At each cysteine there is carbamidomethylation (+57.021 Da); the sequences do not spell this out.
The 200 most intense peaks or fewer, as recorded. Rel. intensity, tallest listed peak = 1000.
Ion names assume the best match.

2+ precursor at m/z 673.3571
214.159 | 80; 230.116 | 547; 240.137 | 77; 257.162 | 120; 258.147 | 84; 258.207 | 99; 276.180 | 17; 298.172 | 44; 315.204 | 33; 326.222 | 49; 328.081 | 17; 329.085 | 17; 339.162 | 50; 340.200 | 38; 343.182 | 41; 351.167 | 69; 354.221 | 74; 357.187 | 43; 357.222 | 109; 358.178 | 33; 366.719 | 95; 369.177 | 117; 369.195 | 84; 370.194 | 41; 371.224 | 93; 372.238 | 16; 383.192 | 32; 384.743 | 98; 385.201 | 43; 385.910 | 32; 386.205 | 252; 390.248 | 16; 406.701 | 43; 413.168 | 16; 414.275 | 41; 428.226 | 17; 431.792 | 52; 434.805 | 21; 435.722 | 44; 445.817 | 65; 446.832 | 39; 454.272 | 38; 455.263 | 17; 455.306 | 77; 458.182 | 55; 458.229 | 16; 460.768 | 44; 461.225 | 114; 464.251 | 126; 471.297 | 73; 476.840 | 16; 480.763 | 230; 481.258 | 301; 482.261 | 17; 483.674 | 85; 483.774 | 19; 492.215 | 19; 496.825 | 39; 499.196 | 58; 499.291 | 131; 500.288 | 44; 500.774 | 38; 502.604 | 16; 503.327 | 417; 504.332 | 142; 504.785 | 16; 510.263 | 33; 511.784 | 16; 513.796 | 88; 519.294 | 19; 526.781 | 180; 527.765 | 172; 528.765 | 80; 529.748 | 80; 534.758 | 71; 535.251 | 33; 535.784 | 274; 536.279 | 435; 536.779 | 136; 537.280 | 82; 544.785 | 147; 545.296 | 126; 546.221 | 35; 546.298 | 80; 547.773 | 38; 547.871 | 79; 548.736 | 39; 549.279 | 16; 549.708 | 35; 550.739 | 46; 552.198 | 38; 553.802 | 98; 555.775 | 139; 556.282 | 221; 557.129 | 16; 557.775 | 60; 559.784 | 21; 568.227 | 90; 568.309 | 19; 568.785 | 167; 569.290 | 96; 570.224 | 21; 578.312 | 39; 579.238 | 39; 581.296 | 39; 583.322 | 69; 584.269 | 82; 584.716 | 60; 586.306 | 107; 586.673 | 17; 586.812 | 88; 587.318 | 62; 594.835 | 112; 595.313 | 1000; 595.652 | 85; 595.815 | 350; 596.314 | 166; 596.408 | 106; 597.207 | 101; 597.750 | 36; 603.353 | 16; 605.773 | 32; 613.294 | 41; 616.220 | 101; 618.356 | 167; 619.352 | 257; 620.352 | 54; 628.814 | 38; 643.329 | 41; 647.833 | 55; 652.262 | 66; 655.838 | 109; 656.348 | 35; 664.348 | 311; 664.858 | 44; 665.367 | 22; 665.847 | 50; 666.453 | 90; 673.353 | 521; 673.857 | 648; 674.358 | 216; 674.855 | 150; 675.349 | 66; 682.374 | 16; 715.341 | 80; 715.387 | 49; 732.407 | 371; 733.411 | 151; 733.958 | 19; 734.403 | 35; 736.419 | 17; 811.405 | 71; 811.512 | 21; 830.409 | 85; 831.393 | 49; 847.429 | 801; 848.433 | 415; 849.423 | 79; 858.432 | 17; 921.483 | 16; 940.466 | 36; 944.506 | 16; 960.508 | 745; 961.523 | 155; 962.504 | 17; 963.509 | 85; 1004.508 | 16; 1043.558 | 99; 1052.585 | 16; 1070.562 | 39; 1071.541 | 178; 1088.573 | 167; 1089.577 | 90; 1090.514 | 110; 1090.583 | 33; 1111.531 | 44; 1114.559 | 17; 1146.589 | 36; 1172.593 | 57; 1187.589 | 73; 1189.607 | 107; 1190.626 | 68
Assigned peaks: y3 +KSR 390.248 | y4 +L 503.327 | y5 +D 618.356 | y6 +N 732.407 | y7 +D 847.429 | y8 +I 960.508 | y8^2 480.763 | y9 +Q 1088.573 | y9^2 544.785 | y10 +T 1189.607 | y10^2 595.313 | b3 +GVT 258.147 | b4 +Q 386.205 | b5 +I 499.291 | b11^2 586.306 | y3-H2O 372.238 | y6-NH3 715.387 | y7-NH3 830.409 | y9-H2O 1070.562 | y9-NH3 1071.541 | y9-H2O^2 535.784 | y9-NH3^2 536.279 | y10-NH3 1172.593 | b3-H2O 240.137 | b4-NH3 369.177 | a5 471.297 | precursor-H2O^2 664.348 | precursor-NH3^2 664.858 | int. TQ 230.116 | int. TQID 458.229 | y4 13C 504.332 | y9-NH3^2 13C 536.779 | y9-NH3^2 13C2 537.280 | b11^2 13C 586.812 | b11^2 13C2 587.318 | y10^2 13C 595.815 | y10^2 13C2 596.314 | y6 13C 733.411 | y7 13C 848.433 | y9 13C 1089.577 | y9 13C2 1090.583
Candidate sequences:
1. GVTQIDNDLKSR: 99%
Modified residues: none
Matched intensity: 47%
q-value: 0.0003
Observed mass: 1344.700 Da

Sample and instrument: The origin of the sample is Ovis aries. Proteomic profiling of biodegradable small-diameter tissue-engineered vascular grafts explanted from the sheep carotid artery after long-term implantation, to find molecular signatures of graft remodelling or failure. Grafts are compared with intact contralateral carotid arteries from the same animals. The peptides come from proteins digested with trypsin. Source instrument: timsTOF Pro.